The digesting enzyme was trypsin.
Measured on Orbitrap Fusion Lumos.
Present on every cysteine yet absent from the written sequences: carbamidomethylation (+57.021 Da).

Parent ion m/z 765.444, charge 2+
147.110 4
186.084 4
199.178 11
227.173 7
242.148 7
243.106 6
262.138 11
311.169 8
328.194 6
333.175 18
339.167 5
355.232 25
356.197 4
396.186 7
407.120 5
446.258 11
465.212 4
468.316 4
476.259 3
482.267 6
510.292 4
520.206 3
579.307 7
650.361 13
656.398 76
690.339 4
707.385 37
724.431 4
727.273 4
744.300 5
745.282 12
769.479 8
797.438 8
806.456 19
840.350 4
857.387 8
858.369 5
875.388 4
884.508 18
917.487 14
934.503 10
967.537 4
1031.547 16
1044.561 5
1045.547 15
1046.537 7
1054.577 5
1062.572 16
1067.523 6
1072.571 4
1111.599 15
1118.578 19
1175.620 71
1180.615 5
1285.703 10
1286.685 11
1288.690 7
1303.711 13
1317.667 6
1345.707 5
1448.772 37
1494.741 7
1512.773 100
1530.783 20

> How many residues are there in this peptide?
The peptide has 14 residues.

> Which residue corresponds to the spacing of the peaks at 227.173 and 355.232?
Difference 128.059, in line with glutamine (Q) (residue mass 128.059).

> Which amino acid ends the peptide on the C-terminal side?
V, valine.

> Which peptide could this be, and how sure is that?
  IIQIQQVGPAHLNV (confident)

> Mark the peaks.
* 199.178 = a2
* 227.173 = b2
* 355.232 = b3
* 468.316 = b4
* 482.267 = y4
* 650.361 = y6
* 707.385 = y7
* 724.431 = b6
* 806.456 = y8
* 917.487 = y9-NH3
* 934.503 = y9
* 1045.547 = y10-NH3
* 1062.572 = y10
* 1286.685 = y12-NH3
* 1303.711 = y12